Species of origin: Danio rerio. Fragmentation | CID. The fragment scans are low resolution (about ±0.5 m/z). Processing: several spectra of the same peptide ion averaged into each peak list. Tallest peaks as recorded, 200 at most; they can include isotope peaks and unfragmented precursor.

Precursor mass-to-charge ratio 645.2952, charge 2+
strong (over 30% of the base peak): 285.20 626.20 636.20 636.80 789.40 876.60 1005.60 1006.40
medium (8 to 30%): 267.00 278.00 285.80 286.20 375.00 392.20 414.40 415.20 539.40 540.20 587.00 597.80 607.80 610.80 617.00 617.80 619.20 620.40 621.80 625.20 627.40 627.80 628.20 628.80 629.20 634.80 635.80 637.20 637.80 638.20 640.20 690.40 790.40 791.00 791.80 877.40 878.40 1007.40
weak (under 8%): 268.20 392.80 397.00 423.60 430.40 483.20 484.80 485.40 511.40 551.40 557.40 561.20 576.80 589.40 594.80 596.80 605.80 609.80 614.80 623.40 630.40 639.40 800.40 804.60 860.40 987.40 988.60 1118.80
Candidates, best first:
#1 NGLESYSFNMK - almost certain
PTMs: none | Elemental formula: C56H84N14O19S | Monoisotopic mass: 1288.5758 Da | Explained intensity: 43% | Order not fixed by the main ion series: N1-L3, M10-K11
Assignments:
* 1005.60 = y8
* 876.60 = y7
* 636.20 = parent-H2O++
* 285.20 = b3
* 626.20 = y5
* 1006.40 = y8 M+1
* 789.40 = y6
* 877.40 = y7 M+1
* 392.20 = y3
* 539.40 = y4
* 790.40 = y6 M+1
* 414.40 = b4
* 278.00 = y2
* 483.20 = b5-H2O
* 988.60 = y8-NH3
* 987.40 = y8-H2O